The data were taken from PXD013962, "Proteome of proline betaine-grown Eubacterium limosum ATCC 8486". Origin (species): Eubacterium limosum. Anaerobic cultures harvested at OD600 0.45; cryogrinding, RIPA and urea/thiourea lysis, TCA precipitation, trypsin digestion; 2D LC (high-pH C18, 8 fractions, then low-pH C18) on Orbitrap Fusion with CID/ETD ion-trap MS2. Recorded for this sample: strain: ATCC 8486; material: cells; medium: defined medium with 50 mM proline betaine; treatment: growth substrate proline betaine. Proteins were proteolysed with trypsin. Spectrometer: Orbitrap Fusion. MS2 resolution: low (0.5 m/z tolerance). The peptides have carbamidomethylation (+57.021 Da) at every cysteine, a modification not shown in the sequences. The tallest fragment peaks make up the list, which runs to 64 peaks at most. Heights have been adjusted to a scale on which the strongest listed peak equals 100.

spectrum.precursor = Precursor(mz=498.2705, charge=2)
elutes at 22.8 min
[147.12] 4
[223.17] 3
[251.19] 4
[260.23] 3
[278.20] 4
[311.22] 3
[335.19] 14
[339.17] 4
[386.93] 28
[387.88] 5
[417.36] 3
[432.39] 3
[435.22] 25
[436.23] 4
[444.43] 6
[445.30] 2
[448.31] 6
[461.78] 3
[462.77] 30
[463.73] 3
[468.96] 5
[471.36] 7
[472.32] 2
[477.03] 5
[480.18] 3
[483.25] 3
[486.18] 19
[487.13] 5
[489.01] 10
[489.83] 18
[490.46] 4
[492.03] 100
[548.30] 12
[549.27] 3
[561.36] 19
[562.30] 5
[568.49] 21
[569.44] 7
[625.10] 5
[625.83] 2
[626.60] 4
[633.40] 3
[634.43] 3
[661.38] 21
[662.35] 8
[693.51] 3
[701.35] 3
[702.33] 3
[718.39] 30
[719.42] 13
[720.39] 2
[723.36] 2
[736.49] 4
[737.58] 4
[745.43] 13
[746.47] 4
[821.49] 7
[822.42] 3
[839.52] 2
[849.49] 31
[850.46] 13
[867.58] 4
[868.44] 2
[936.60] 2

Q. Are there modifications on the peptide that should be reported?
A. No, none.

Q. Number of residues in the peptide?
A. Peptide length = 8 residues.

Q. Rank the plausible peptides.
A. RYDIIGMK
Estimated probability: 99%

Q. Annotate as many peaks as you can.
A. 147.12 (y1); 260.23 (y2-18); 278.20 (y2); 335.19 (y3); 435.22 (b3); 436.23 (b3 isotope); 448.31 (y4); 548.30 (b4); 549.27 (b4 isotope); 561.36 (y5); 562.30 (y5 isotope); 633.40 (a5); 661.38 (b5); 662.35 (b5 isotope); 701.35 (b6-17); 718.39 (b6); 719.42 (b6 isotope); 839.52 (y7); 849.49 (b7); 850.46 (b7 isotope)

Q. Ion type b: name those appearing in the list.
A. b3, b4, b5, b6 and b7.

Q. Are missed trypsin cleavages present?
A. 1 found, after R1.

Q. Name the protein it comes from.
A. Arsenic metallochaperone ArsD family protein (PTZ04_16250, A0ABT5US83), residues 37 to 44 (not unique: other genes encoding it, 2).